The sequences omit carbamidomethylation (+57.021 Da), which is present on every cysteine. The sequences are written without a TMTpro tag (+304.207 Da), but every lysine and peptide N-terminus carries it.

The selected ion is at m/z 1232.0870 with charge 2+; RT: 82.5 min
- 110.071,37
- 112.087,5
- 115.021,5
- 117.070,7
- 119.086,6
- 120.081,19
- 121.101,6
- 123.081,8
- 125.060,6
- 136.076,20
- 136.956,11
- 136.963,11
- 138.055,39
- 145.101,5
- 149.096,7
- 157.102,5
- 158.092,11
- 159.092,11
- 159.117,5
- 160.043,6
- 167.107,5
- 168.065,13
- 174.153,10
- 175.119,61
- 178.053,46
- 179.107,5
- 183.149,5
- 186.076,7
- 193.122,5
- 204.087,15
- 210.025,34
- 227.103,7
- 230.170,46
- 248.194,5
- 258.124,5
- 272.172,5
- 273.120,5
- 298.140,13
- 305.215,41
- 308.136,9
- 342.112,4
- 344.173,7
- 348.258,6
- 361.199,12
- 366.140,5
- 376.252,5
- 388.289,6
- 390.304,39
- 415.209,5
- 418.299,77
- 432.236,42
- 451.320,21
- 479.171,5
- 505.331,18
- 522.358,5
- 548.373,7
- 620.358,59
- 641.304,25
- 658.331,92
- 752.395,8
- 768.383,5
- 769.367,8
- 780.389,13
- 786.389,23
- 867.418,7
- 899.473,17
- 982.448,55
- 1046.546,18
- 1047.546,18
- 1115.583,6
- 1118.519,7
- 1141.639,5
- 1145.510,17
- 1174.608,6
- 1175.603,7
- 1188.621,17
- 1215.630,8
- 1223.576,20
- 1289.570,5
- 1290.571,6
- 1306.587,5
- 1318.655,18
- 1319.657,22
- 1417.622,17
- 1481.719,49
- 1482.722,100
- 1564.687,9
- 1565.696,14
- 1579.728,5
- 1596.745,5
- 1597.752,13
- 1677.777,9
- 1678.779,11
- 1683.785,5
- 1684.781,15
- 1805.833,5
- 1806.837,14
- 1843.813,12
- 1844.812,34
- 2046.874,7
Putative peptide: LSDCSDYSGQFLQPEAWR
How sure: confident
PTMs: only the fixed ones | Elemental formula: C102[13C]7H160N26[15N]2O35S | Precursor mass error: +3.9 ppm | Matched intensity: 60% | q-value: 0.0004 | From protein: Voltage-dependent calcium channel gamma-7 subunit (Cacng7, P62956) | Organism: Mus musculus | Neutral mass: 2462.159 Da | Order taken from the database: S8-G9, P14-E15
Annotated peaks: {"y1": 175.12, "y2": 361.20, "y3": 432.24, "y5": 658.33, "y6": 786.39, "y7": 899.47, "y8": 1046.55, "y9": 1174.61, "y11": 1318.66, "y12": 1481.72, "y13": 1596.75, "y14": 1683.79, "y15": 1843.81, "b1": 418.30, "b2": 505.33, "b3": 620.36, "b4": 780.39, "b5": 867.42, "b6": 982.45, "b7": 1145.51, "b9": 1289.57, "b10": 1417.62, "b11": 1564.69, "b12": 1677.78, "b13": 1805.83, "y1-NH3": 158.09, "y2-NH3": 344.17, "y3-NH3": 415.21, "y5-NH3": 641.30, "y6-H2O": 768.38, "y6-NH3": 769.37, "y13-NH3": 1579.73, "a1": 390.30, "a4": 752.40, "p-NH3++": 1223.58, "internal PE": 227.10, "internal AW": 258.12, "internal SGQ": 273.12, "internal PEA": 298.14, "immonium R-NH3": 112.09, "immonium F": 120.08, "immonium Y": 136.08, "immonium W": 159.09, "cleaved tag": 305.22, "y8 M+1": 1047.55, "y9 M+1": 1175.60, "b9 M+1": 1290.57, "y11 M+1": 1319.66, "b11 M+1": 1565.70, "b12 M+1": 1678.78}

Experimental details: The study's record names Acyrthosiphon pisum and Mus musculus. Cleavage enzyme: trypsin. The fragmentation method was HCD.